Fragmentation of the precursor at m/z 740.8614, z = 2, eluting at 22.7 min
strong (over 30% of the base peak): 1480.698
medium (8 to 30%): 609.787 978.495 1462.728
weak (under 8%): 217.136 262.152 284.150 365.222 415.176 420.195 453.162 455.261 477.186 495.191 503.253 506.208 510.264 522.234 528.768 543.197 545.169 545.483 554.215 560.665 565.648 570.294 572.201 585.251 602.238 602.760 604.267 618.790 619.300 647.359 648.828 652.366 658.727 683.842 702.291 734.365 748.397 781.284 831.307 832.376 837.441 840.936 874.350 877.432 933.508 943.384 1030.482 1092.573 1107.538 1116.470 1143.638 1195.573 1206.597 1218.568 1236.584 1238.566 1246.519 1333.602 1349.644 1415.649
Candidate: MIEETETHYSLK
Reliability: high
Molecular formula: C64H101N15O23S
Monoisotopic mass: 1479.6915 Da
Error: +11.3 ppm
Intensity explained: 62%
Backbone bonds with an ion: 7 of 11
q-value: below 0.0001
Protein: Sensory/regulatory protein RpfC (Fjoh_3925, A5FCZ0)
Taxon: Flavobacterium johnsoniae
Fragment matches: a2 = 217.136; b5 = 604.267; y10-H2O++ = 609.787; y10++ = 618.790; y5 = 647.359; y6 = 748.397; y7 = 877.432; y8 = 978.495; y9 = 1107.538; b9-H2O = 1116.470; y10-H2O = 1218.568; y10 = 1236.584; y11 = 1349.644; precursor = 1480.698

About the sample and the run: The sample was prepared from Flavobacterium johnsoniae. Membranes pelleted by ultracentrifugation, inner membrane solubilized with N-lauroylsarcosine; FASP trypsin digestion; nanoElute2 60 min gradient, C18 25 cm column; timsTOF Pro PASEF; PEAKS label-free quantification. The peptides result from digestion with trypsin. Analysis was carried out on timsTOF Pro.